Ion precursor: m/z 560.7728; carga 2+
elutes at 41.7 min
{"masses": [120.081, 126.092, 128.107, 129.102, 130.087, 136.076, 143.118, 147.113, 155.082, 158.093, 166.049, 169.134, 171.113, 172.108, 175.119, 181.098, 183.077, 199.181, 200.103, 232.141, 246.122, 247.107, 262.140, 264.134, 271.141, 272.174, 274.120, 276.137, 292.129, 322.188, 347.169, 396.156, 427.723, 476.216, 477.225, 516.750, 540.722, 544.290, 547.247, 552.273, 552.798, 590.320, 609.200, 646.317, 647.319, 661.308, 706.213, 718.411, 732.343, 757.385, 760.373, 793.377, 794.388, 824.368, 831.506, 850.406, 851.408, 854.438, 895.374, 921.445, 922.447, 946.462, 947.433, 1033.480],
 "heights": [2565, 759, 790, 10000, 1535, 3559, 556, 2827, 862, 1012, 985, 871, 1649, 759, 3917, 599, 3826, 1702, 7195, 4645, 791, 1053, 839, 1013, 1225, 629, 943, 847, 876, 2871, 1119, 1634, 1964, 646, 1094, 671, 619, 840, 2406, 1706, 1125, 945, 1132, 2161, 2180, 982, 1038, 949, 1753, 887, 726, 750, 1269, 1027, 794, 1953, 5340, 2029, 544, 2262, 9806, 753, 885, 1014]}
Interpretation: AQAGFVAEDGR
How sure: almost certain
Mods: none
Formula: C47H73N15O17
Precursor error: +0.1 ppm
Intensity explained: 32%
Bond coverage: 9 of 10
Protein match: Nidogen (100286769, A0A8R2G7Q2)
Species: Bombyx mori
Precursor neutral mass: 1119.531 Da
Order not fixed by the main ion series: A1-Q2
Marked peaks: 175.119 y1; 232.141 y2; 347.169 y3; 476.216 y4; 547.247 y5; 646.317 y6; 793.377 y7; 850.406 y8; 921.445 y9; 200.103 b2; 271.141 b3; 158.093 y1-17; 183.077 b2-17; 172.108 a2; 276.137 internal-AGF; 120.081 imm F

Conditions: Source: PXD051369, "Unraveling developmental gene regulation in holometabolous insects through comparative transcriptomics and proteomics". The sample was sourced from Bombyx mori. Recorded for this sample: material: whole animal; time: egg, freshly laid (white); stage: egg. The peptides result from digestion with trypsin. Instrument and fragmentation method: Orbitrap Exploris 480, HCD.